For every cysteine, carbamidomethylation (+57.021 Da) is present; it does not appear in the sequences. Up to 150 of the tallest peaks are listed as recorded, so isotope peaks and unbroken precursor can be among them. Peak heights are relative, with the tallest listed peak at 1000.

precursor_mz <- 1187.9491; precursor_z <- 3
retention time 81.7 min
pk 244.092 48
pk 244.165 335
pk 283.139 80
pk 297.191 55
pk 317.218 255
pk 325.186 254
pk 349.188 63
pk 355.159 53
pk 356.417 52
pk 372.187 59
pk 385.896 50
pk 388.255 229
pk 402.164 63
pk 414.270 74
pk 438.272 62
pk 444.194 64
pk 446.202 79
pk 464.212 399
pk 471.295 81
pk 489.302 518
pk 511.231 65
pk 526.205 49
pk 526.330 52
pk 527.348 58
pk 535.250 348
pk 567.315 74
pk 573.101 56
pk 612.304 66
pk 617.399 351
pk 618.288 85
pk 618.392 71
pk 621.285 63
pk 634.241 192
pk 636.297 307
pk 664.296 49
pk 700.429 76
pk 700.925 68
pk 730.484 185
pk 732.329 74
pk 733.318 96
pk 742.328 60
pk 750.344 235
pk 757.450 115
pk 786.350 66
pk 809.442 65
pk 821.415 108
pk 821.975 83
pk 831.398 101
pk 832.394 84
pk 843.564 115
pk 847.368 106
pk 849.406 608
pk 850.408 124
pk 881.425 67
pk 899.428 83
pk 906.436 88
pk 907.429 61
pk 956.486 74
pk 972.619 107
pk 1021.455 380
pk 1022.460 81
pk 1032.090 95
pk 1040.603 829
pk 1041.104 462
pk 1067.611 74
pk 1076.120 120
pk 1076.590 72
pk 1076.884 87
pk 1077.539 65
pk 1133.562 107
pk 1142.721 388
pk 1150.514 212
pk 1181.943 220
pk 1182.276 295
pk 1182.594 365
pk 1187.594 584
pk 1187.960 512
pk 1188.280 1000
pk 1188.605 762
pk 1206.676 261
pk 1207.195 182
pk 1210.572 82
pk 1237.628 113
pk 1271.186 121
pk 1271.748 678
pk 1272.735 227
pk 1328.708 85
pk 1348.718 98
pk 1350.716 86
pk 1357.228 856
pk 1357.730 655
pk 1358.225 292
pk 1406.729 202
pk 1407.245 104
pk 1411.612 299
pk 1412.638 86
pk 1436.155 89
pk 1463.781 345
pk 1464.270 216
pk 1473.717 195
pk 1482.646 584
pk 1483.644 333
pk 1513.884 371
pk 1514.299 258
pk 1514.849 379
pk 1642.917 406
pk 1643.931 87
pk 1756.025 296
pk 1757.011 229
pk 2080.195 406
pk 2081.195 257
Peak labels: 317.218 [y3], 388.255 [y4], 489.302 [y5], 617.399 [y6], 730.484 [y7], 843.564 [y8], 972.619 [y9], 1142.721 [y11], 1271.748 [y12], 700.429 [y13(2+)], 1513.884 [y14], 757.450 [y14(2+)], 1642.917 [y15], 821.975 [y15(2+)], 1756.025 [y16], 2080.195 [y19], 1040.603 [y19(2+)], 1076.120 [y20(2+)], 1206.676 [y23(2+)], 1271.186 [y24(2+)], 1328.708 [y25(2+)], 1357.228 [y26(2+)], 1463.781 [y28(2+)], 1514.299 [y29(2+)], 349.188 [b3], 464.212 [b4], 535.250 [b5], 636.297 [b6], 750.344 [b7], 849.406 [b8], 906.436 [b9], 1021.455 [b10], 511.231 [b10(2+)], 1150.514 [b11], 1411.612 [b14], 1482.646 [b15], 847.368 [b17(2+)], 1210.572 [b23(2+)], 471.295 [y5-H2O], 1032.090 [y19-NH3(2+)], 1067.611 [y20-NH3(2+)], 1348.718 [y26-NH3(2+)], 446.202 [b4-H2O], 618.288 [b6-H2O], 732.329 [b7-H2O], 733.318 [b7-NH3], 831.398 [b8-H2O], 821.415 [a8], 1181.943 [p-H2O(3+)], 244.092 [int. EN], 283.139 [int. APN], 325.186 [int. PNI], 372.187 [int. ENK], 402.164 [int. DATN], 414.270 [int. LKTA], 438.272 [int. PNIL], 567.315 [int. PNILE], 700.925 [y13(2+) iso1], 832.394 [b8-H2O iso1], 850.408 [b8 iso1], 1022.460 [b10 iso1], 1041.104 [y19(2+) iso1], 1182.276 [p-H2O(3+) iso1], 1357.730 [y26(2+) iso1], 1358.225 [y26(2+) iso2], 1464.270 [y28(2+) iso1], 1483.644 [b15 iso1], 1643.931 [y15 iso1], 2081.195 [y19 iso1]
What it could be:
  YGKDATNVGDEGGFAPNILENKEGLELLKTAIGK (prob. 0.99)
Monoisotopic mass: 3560.8362 Da
Cleavages seen: 25 of 33
From protein: Alpha-enolase (ENO1, P06733)
Taxon: Homo sapiens

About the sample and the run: Organism: Homo sapiens. Cleavage enzyme: trypsin. Peptides were fragmented with HCD.